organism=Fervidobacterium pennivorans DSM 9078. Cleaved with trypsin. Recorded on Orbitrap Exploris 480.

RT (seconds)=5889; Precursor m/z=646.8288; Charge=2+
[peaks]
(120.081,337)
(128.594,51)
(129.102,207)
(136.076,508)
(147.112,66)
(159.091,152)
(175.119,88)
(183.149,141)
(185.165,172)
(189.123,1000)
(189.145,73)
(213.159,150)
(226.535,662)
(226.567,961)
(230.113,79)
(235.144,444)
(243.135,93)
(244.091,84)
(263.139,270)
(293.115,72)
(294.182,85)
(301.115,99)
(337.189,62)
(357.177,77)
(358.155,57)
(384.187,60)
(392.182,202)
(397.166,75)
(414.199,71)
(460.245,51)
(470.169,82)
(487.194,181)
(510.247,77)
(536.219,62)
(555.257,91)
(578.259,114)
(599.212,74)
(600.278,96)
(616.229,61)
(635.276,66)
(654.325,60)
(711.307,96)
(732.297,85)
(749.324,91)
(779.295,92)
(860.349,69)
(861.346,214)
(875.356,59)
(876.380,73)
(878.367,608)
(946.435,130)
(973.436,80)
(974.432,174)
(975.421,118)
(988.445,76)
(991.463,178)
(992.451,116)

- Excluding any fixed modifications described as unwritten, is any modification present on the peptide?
  No reportable modification.

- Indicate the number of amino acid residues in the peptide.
  It has 11 residues.

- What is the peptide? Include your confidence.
  - VYEWGNELLVA (confidence 0.99)

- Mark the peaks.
  189.123 y2 +VA, 263.139 b2 +VY, 392.182 b3 +E, 578.259 b4 +W, 635.276 b5 +G, 749.324 b6 +N, 878.367 b7 +E, 732.297 b6-NH3, 860.349 b7-H2O, 861.346 b7-NH3, 973.436 b8-H2O, 974.432 b8-NH3, 235.144 a2, 185.165 int LV-CO, 213.159 int LV, 243.135 int EL, 244.091 int NE, 293.115 int YE, 301.115 int GNE, 357.177 int NEL, 414.199 int GNEL, 487.194 int EWGN, 136.076 Imm-Y, 159.091 Imm-W

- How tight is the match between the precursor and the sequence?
  m/z (calc) = 646.8297; error = -1.4 ppm.